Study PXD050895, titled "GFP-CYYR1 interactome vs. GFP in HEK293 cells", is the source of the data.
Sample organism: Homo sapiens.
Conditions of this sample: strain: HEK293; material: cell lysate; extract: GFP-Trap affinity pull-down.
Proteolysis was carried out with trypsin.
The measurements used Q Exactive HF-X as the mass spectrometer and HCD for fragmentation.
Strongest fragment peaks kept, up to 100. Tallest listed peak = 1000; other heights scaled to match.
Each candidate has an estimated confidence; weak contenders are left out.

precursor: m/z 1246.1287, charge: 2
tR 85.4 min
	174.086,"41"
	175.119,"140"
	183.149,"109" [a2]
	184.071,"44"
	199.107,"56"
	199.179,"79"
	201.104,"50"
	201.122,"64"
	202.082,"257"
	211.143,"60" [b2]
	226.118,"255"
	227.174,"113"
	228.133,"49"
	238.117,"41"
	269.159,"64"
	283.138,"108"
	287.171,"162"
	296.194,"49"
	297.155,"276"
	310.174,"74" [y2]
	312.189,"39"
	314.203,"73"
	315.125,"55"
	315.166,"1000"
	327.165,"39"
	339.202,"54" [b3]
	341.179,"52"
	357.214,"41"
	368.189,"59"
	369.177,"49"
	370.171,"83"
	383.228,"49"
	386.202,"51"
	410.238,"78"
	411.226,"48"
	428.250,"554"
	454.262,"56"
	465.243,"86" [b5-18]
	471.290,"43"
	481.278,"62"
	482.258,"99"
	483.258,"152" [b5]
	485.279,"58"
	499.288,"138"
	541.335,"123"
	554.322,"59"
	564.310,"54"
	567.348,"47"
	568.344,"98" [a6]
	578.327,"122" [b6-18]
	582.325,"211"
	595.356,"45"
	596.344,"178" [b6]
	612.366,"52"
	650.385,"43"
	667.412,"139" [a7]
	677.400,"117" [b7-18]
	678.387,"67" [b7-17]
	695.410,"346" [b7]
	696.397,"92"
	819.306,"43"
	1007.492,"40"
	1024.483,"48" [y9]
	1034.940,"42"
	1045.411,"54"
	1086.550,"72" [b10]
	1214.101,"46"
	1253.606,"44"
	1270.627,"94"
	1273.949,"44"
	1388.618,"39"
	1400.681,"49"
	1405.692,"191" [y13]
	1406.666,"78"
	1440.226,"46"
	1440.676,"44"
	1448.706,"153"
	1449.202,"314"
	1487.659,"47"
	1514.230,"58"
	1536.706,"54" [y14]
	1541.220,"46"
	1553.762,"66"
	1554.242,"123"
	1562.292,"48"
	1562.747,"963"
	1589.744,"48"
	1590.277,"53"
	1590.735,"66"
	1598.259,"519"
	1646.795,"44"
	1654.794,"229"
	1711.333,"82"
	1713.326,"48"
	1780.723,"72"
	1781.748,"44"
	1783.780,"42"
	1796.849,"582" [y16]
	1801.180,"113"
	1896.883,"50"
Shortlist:
1. LPQGSLVPYMPNAVEQASEAVYK	high, 90%
Molecular formula: C112H175N27O35S; Share of listed intensity explained: 22%; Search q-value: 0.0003; Observed mass: 2490.243 Da; Order not fixed by the main ion series: L1-P2, G4-S5, P8-Y9, P11-V14, E15-V21, Y22-K23
Further peaks fit a co-eluting peptide: NSLLIAPMPTASTAQILGNNESIEPYTSNIYTRR/3 at m/z 1245.97, with y1 175.119, b2 202.082, b3 315.166, b4 428.250, b5 541.335, b6 612.366